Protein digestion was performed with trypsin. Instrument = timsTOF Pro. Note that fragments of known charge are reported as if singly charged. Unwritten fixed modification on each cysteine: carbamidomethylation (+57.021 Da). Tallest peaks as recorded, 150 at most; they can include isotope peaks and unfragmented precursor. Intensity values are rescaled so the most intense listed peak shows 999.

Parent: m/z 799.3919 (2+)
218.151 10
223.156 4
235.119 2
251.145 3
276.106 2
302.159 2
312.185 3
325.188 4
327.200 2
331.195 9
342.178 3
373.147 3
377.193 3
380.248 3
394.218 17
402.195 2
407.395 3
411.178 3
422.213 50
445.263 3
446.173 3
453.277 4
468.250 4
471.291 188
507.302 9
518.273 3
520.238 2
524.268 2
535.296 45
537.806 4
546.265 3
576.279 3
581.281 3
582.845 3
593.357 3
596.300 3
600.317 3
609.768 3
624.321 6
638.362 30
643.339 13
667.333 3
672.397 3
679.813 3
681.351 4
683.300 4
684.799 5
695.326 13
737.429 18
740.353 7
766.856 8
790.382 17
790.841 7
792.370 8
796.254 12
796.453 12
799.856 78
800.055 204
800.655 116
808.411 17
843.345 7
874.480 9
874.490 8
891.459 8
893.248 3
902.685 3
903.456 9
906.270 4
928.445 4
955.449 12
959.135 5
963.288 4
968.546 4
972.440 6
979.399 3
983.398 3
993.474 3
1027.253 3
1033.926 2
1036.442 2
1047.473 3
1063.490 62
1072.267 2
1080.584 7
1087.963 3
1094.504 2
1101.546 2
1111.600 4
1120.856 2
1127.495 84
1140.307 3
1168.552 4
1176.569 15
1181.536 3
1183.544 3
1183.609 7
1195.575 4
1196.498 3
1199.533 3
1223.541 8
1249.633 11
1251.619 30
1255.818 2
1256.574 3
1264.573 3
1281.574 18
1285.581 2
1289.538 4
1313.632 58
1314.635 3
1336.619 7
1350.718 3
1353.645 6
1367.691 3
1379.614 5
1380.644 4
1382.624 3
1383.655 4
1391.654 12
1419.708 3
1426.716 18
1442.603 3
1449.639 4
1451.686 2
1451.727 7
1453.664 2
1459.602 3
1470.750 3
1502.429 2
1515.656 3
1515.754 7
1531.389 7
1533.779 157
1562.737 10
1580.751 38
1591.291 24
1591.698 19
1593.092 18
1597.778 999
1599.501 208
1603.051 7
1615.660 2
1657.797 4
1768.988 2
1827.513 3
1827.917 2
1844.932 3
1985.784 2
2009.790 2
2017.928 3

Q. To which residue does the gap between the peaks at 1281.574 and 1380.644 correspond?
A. Spacing 99.070 -> valine (V), residue mass 99.068.

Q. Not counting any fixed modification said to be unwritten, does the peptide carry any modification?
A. Yes, record oxidation on M8.

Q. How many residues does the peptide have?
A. 15 residues.

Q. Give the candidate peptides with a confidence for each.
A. GNIHICLM(+15.99)GDPGVAK
Confidence in the match: secure
Close rivals: n/a

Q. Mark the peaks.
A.
y2+ 218.151
int(PGVA) 325.188
a4+ 394.218
int(HIC) 411.178
b4+ 422.213
y5+ 471.291
a5+ 507.302
b5-NH3+ 518.273
int(IHIC) 524.268
b5+ 535.296
y7+ 643.339
a6+ 667.333
b6+ 695.326
y8+ 790.382
b7+ 808.411
y9+ 903.456
b8+ 955.449
y10+ 1063.490
b10+ 1127.495
y11+ 1176.569
y12-CH4SO+ 1249.633
b12+ 1281.574
y12+ 1313.632
y12+ M+1 1314.635
b13+ 1380.644
y13+ 1426.716
b14+ 1451.686
precursor+ 1597.778

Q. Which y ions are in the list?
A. y2, y5, y7, y8, y9, y10, y11, y12 and y13.

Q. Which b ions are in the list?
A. b4, b5, b6, b7, b8, b10, b12, b13 and b14.